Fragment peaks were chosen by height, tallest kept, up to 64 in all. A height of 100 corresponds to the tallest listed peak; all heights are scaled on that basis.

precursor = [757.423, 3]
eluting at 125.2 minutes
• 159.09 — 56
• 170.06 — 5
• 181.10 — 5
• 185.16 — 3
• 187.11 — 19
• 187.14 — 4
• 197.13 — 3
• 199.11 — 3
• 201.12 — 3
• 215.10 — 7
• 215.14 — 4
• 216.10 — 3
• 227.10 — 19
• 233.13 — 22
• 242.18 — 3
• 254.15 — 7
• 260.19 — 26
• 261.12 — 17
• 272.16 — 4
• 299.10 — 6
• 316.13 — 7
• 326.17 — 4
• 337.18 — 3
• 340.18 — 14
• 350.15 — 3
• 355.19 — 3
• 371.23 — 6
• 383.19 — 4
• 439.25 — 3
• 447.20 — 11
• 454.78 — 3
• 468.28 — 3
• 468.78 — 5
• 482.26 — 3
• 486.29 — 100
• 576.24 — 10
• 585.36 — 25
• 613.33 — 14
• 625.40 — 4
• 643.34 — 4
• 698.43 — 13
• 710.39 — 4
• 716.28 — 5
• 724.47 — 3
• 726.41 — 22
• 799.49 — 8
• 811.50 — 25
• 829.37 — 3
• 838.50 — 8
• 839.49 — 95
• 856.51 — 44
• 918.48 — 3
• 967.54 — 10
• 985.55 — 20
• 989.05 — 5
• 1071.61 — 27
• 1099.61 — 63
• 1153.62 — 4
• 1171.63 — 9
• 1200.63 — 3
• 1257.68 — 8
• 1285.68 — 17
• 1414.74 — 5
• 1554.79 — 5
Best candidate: DVLERLLPYWEGTIVPEIK
Certainty: highly likely
PTMs: none; Share of listed intensity explained: 92%; Neutral mass: 2269.247 Da
Assigned peaks:
- 159.09: imm W
- 187.11: a2
- 187.14: internal TI-CO
- 197.13: internal VP
- 199.11: internal PE-CO
- 215.10: b2
- 215.14: internal TI
- 227.10: internal PE
- 233.13: internal PY-CO
- 242.18: y2-H2O
- 254.15: internal GTI-H2O
- 260.19: y2
- 261.12: internal PY
- 272.16: internal GTI
- 316.13: internal WE
- 326.17: internal VPE
- 340.18: internal PEI
- 350.15: internal YW
- 355.19: b6-NH3²⁺
- 371.23: y3-H2O
- 439.25: internal IVPE
- 447.20: internal PYW
- 468.28: y4-H2O
- 468.78: b8²⁺
- 486.29: y4
- 576.24: internal PYWE
- 585.36: y5
- 613.33: b5
- 643.34: b10²⁺
- 698.43: y6
- 726.41: b6
- 799.49: y7
- 811.50: a7
- 838.50: y8-H2O
- 839.49: b7
- 856.51: y8
- 967.54: y9-H2O
- 985.55: y9
- 1071.61: a9
- 1099.61: b9
- 1153.62: y10-H2O
- 1171.63: y10
- 1257.68: a10
- 1285.68: b10
- 1414.74: b11
- 1554.79: b13-H2O

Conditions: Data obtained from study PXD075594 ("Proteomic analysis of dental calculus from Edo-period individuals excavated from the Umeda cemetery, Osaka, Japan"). The sample: organism: Homo sapiens; material: dental calculus (archaeological). The protein sample was treated with trypsin for digestion. The peptide ions were fragmented by HCD; the mass spectrometer was Q Exactive Plus.